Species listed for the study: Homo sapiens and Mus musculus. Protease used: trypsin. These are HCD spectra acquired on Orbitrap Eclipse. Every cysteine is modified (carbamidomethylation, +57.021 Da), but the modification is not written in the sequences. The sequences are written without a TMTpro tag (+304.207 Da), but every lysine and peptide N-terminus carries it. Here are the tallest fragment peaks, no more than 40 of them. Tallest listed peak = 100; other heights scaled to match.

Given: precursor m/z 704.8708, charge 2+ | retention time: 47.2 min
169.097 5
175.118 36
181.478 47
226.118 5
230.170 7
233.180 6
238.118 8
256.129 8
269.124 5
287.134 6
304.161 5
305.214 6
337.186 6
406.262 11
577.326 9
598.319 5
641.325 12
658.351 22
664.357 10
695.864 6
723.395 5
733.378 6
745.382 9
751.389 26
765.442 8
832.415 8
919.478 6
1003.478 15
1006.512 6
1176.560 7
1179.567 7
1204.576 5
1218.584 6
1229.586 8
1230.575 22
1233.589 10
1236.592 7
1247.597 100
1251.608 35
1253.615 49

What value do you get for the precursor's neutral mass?
Computed: 1407.727 Da. Method: (m/z − 1.00728) × 2.

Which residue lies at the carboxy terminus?
Arginine, i.e. R.

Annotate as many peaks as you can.
- 175.12: y1
- 238.12: int(SPA-18)
- 256.13: int(SPA)
- 287.13: y2-17
- 304.16: y2
- 305.21: intact tag
- 406.26: b1
- 577.33: b3
- 641.33: y6-17
- 658.35: y6
- 664.36: b4
- 695.86: precursor-18^2
- 723.40: a5
- 733.38: b5-18
- 745.38: y7
- 751.39: b5
- 832.42: y8
- 919.48: b7
- 1003.48: y10
- 1006.51: b8

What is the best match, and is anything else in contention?
- TGNSSPASVER 0.99

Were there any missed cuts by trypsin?
No.